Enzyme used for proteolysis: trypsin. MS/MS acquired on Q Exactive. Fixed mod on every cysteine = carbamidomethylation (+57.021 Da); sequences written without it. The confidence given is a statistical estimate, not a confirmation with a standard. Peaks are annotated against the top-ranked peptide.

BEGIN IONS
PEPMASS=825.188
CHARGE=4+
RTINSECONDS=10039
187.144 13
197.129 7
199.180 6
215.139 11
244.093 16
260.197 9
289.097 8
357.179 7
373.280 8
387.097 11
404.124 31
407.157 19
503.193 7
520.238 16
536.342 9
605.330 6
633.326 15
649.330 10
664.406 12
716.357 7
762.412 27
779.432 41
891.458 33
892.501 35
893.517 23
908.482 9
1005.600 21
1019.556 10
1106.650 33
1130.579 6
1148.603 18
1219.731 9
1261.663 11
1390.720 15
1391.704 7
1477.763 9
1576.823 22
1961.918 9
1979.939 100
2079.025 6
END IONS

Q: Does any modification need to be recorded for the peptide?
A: No, none.

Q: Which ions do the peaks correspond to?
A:
260.197 y2
373.280 y3
187.144 y3 2+
536.342 y4
664.406 y5
779.432 y6
892.501 y7
1005.600 y8
1106.650 y9
1219.731 y10
649.330 b5
762.412 b6
891.458 b7
1019.556 b8
1148.603 b9
1261.663 b10
1390.720 b11
1477.763 b12
1576.823 b13
1979.939 b16
2079.025 b17
1130.579 b9-H2O
1961.918 b16-H2O
197.129 internal-TI-H2O
215.139 internal-TI
244.093 internal-QD
289.097 internal-CQ
357.179 internal-LDQ
404.124 internal-CQD
407.157 internal-DQY
503.193 internal-VCQD
520.238 internal-LDQY

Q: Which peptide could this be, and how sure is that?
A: VYRETIEKELESVCQDVLTLLDQYLIK (0.99)

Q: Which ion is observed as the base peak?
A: Peak at m/z 1979.939, assigned b16: the first 16 residues (VYRETIEKELESVCQD), charge 1+.